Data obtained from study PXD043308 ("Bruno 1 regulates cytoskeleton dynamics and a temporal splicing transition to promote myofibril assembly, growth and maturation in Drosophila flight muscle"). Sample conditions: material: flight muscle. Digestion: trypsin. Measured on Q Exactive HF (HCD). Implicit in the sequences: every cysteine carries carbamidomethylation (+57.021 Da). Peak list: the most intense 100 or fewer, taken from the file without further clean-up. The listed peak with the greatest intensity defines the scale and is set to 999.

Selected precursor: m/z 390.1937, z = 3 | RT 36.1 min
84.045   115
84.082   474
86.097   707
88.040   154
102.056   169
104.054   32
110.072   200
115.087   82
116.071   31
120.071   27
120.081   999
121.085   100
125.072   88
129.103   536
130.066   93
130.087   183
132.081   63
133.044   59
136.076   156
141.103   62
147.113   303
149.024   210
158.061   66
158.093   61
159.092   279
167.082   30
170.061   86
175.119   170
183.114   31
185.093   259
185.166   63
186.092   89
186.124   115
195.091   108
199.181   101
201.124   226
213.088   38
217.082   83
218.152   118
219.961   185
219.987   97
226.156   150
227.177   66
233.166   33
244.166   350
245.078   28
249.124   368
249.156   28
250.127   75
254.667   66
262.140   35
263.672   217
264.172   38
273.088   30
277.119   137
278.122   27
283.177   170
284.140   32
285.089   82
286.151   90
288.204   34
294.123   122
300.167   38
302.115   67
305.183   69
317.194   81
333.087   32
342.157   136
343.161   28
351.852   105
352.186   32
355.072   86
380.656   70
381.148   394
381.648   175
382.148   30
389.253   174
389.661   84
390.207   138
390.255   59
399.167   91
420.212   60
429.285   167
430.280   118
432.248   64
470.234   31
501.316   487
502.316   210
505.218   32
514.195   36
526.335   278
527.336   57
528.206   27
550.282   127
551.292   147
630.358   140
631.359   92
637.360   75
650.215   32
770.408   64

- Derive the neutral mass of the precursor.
  Multiplying (m/z − 1.00728) by 3 gives a neutral mass of 1167.559 Da.

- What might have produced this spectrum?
  DPWDEPGKPK (firm)

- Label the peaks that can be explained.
  84.045 Imm-E-18 | 84.082 Imm-K-17 | 88.040 a1 | 102.056 Imm-E | 129.103 y1-18 | 130.087 y1-17 | 147.113 y1 | 159.092 Imm-W | 185.093 a2 | 213.088 b2 | 226.156 y2-18 | 244.166 y2 | 263.672 y5^2 | 264.172 y5^2+i | 283.177 internal PGK | 351.852 y9^3 | 352.186 y9^3+i | 399.167 b3 | 429.285 y4 | 470.234 y8-17^2 | 514.195 b4 | 526.335 y5 | 527.336 y5+i | 770.408 y7
Another precursor seems to contribute: FEALAAR (2+, m/z 389.22): 175.119 y1 | 277.119 b2 | 317.194 y3 | 430.280 y4 | 501.316 y5 | 630.358 y6